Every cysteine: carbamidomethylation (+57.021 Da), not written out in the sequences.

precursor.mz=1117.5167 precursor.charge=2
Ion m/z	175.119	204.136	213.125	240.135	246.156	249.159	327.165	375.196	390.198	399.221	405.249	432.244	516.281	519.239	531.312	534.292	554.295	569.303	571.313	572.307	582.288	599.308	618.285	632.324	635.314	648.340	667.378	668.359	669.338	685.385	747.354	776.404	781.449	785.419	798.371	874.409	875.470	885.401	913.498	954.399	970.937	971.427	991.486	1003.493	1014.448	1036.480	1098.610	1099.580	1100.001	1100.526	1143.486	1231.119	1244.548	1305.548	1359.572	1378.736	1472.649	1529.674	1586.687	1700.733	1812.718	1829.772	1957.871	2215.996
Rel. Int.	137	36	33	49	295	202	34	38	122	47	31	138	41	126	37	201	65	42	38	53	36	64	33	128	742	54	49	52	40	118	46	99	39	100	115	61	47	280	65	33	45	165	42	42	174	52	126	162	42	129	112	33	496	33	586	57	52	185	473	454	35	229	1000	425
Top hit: YIKENGGIDTEESYPYEAR - almost certain, 99%
Theoretical neutral mass: 2233.0175 Da
Mass error: +0.6 ppm
Bonds covered: 16 of 18
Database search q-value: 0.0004
Protein: Cathepsin L (NEMVEDRAFT_v1g190019, A7SHX1)
Neutral mass: 2233.019 Da
Stretches of unproven order: Y1-I2, P15-Y16
Assignments:
* 175.119 = y1
* 246.156 = y2
* 375.196 = y3
* 635.314 = y5
* 798.371 = y6
* 885.401 = y7
* 1014.448 = y8
* 1143.486 = y9
* 1244.548 = y10
* 1359.572 = y11
* 1472.649 = y12
* 1529.674 = y13
* 1586.687 = y14
* 1700.733 = y15
* 1829.772 = y16
* 1957.871 = y17
* 405.249 = b3
* 534.292 = b4
* 648.340 = b5
* 875.470 = b8
* 618.285 = y5-NH3
* 970.937 = y17-NH3 2+
* 516.281 = b4-H2O
* 249.159 = a2

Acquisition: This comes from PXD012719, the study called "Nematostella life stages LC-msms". Biological source: Nematostella vectensis. Eggs dejellied with cysteine; lysis in 8 M urea/ammonium bicarbonate, DTT/iodoacetamide, trypsin digestion, C18 StageTip desalting; nanoUHPLC 180-min gradient on 50 cm PepMap C18, Q Exactive Plus, data-dependent top-15 HCD. The peptides come from proteins digested with trypsin. These are deconvoluted peaks, so an ion of higher charge, the precursor included, can appear at its 1+ m/z.